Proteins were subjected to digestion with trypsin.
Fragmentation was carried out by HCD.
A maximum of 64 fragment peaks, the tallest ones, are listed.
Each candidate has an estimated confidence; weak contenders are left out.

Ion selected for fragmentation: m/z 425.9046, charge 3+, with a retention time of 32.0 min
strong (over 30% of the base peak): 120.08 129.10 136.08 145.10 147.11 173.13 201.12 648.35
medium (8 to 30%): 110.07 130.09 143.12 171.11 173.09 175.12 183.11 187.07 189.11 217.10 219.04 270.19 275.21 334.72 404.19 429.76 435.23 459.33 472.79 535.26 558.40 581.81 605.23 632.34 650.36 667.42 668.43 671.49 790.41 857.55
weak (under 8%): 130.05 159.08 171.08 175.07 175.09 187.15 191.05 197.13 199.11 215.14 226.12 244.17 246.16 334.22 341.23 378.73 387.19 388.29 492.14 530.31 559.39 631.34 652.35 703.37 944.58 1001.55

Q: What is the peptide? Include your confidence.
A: LCDSGELVAIKK
Chance of being right: 0.99

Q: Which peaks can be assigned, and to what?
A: 129.10 y1-H2O; 130.09 y1-NH3; 147.11 y1; 189.11 a2; 217.10 b2; 275.21 y2; 387.19 int SGEL; 388.29 y3; 459.33 y4; 472.79 y9++; 530.31 y10++; 558.40 y5; 581.81 y11++; 605.23 b6; 671.49 y6; 857.55 y8; 944.58 y9

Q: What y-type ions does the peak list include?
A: y1, y2, y3, y4, y5, y6, y8, y9, y10 and y11.

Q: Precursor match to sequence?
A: Using the theoretical m/z of 425.9041, one obtains an error of +1.2 ppm.

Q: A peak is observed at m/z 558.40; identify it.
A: The signal at m/z 558.40 corresponds to y5, namely the last 5 residues (VAIKK), charge 1+.

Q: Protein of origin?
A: Glycogen synthase kinase-3 beta (GSK3B, P49841, Homo sapiens), residues 75 to 86; number of other genes with the same peptide: 1.